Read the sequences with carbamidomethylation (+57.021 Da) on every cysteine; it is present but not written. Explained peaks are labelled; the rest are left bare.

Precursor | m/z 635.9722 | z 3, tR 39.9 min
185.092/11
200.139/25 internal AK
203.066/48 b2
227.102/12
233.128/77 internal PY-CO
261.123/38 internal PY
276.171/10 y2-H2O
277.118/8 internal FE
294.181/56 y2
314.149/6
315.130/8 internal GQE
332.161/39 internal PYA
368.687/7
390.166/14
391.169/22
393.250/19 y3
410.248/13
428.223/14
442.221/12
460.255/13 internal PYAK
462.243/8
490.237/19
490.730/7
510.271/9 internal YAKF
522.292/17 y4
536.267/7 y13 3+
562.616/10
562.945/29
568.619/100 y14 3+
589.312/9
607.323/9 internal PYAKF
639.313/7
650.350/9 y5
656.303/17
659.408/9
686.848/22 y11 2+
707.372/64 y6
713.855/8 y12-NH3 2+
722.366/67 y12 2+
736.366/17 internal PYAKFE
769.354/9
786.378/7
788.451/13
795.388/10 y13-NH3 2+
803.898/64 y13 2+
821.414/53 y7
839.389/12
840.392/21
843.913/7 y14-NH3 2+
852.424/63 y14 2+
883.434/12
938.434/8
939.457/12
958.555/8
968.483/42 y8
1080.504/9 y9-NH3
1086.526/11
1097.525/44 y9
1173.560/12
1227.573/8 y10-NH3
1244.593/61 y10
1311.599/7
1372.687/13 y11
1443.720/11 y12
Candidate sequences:
1. SDPYAKFEFNGQEVFK (near certain, 99%)
PTMs: none | Elemental formula: C89H124N20O27 | Protein's organism: Chaetomium thermophilum | Precursor neutral mass: 1904.895 Da | Order not fixed by the main ion series: S1-D2, F15-K16

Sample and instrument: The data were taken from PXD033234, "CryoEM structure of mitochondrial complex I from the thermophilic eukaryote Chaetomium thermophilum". Organism of origin: Thermochaetoides thermophila. Purified complex I reduced with TCEP, alkylated with IAA, digested on S-Trap, C18 desalted; nanoLC on 50 cm C18 column, 45 min gradient, Orbitrap Fusion Lumos data-dependent HCD. Recorded for this sample: material: purified mitochondrial complex I. Digestion protease: trypsin. MS2 spectra: HCD, acquired on Orbitrap Fusion Lumos.